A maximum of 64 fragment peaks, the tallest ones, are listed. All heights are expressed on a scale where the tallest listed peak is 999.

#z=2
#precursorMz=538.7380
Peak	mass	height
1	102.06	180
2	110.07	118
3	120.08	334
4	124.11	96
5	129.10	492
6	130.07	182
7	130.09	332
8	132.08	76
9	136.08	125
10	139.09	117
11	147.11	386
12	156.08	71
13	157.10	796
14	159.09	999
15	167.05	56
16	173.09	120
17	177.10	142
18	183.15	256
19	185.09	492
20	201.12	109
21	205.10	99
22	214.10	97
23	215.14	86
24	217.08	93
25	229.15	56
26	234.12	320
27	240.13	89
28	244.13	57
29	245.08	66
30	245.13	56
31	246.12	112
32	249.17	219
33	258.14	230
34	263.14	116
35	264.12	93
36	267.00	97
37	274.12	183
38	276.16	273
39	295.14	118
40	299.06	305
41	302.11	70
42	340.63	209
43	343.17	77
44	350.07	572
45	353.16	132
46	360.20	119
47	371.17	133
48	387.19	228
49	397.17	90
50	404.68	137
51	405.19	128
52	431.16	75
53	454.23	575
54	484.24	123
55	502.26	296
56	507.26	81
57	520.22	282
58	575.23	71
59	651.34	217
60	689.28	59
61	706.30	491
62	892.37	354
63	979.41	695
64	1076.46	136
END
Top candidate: PSWWDEEK, 0.99
PTMs: none; Elemental formula: C50H65N11O16; Share of listed intensity explained: 54%; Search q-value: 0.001; From protein: asparagine synthase (glutamine-hydrolyzing) (DASC09_063260, A0AAV5QWQ5); Residues: 194-201; Precursor neutral mass: 1075.461 Da; Residues whose order the peaks leave open: none
Identified fragments:
147.11  y1
276.16  y2
405.19  y3
520.22  y4
706.30  y5
892.37  y6
979.41  y7
185.09  b2
371.17  b3
129.10  y1-18
130.09  y1-17
258.14  y2-18
387.19  y3-18
689.28  y5-17
353.16  b3-18
157.10  a2
1076.46  p
217.08  internal DE-28
245.08  internal DE
246.12  internal SW-28
274.12  internal SW
302.11  internal WD
102.06  immonium E
159.09  immonium W

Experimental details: The sample was taken from Saccharomycopsis capsularis. Sample conditions: strain: NRRL Y-17639; genotype: tRNA-Leu(CAG) deletion; material: cells; medium: YPD agar; time: 3 days vegetative growth. The peptides come from proteins digested with trypsin. Which instrument? Q Exactive. Note that fragments of known charge are reported as if singly charged.